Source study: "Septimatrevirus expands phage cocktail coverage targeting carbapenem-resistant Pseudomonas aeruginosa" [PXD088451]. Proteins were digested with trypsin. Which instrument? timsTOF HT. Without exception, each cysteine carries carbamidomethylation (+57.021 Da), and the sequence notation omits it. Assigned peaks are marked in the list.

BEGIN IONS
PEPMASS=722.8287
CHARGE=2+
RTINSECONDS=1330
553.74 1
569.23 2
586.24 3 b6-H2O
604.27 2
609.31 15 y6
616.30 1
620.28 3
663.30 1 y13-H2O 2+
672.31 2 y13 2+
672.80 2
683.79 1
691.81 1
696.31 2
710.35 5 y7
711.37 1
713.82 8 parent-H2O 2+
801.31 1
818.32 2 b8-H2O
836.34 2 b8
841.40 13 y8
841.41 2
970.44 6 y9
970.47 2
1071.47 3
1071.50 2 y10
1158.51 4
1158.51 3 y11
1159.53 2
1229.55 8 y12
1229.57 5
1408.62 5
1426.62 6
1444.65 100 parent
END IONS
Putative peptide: TNASTEMTPHGGNK (99%)
Modified residues: none; Theoretical neutral mass: 1443.6412 Da; Bond coverage: 8 of 13